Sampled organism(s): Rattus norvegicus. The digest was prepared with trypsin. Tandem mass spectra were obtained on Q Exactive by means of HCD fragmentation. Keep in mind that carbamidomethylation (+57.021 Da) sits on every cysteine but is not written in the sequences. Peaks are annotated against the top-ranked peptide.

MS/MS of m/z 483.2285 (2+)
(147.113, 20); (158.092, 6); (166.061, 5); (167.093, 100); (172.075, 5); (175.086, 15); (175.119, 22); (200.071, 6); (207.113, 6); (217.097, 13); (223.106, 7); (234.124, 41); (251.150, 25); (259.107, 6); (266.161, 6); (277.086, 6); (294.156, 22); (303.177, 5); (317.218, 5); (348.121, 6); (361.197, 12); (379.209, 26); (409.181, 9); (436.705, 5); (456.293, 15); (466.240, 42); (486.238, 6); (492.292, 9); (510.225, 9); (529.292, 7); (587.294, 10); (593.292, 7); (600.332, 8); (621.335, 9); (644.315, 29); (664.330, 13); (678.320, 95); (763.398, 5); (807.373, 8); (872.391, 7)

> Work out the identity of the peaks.
y1-NH3 = 158.09 | y1 = 175.12 | y2 = 361.20 | y4 = 587.29 | y5 = 644.32 | y6 = 807.37

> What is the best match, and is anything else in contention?
1. ASYGPEWR [99%]

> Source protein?
Cytochrome P450 2D1 (Cyp2d1, P10633), residues 125 to 132; the same sequence is also encoded elsewhere (other genes: 2).